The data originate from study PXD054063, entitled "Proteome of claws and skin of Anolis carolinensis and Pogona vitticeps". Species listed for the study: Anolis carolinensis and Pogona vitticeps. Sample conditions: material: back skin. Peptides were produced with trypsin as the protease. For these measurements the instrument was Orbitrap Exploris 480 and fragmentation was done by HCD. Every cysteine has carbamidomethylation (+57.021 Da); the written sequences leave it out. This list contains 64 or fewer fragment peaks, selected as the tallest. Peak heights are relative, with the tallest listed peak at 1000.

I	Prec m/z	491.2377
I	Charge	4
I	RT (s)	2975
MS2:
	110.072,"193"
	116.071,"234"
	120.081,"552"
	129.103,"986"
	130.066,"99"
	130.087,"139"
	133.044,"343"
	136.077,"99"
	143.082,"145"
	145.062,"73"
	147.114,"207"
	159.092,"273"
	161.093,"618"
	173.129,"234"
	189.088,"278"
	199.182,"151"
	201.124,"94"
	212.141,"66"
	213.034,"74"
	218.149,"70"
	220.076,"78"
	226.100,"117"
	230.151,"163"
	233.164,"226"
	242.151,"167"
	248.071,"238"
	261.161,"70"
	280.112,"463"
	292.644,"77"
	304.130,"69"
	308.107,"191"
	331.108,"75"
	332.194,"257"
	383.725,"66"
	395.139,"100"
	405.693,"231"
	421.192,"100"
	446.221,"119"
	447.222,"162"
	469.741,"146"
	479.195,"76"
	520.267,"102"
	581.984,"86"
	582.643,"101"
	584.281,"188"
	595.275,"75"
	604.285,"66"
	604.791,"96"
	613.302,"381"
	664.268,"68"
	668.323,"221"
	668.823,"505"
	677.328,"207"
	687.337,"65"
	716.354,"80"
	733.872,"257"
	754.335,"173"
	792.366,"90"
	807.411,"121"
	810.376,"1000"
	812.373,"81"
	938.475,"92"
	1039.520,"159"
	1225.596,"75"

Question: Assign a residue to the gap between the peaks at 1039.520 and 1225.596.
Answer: Difference 186.076, in line with tryptophan (W) (residue mass 186.079).

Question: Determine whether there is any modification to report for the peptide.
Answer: Negative.

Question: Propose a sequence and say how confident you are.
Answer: {"TSCFLQWTKPEHDGGAK": "very high, 99%"}

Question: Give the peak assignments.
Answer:
mz,ion
110.072,immonium H
120.081,immonium F
129.103,y1-H2O
130.087,y1-NH3
133.044,immonium C(cam)
147.114,y1
159.092,immonium W
161.093,a2
189.088,b2
201.124,y2-NH3
212.141,internal TK-H2O
218.149,y2
220.076,internal SC-CO
230.151,internal TK
233.164,internal FL-CO
242.151,internal LQ
248.071,internal SC
261.161,internal FL
280.112,internal CF-CO
292.644,y6++
308.107,internal CF
331.108,b3-H2O
332.194,y4
395.139,internal SCF
405.693,y8++
421.192,internal CFL
447.222,y5
469.741,y9++
520.267,y10++
584.281,y6
604.791,y11-NH3++
613.302,y11++
668.323,y12-H2O++
668.823,y12-NH3++
677.328,y12++
733.872,y13++
792.366,y8-H2O
807.411,y14++
810.376,y8
938.475,y9
1039.520,y10
1225.596,y11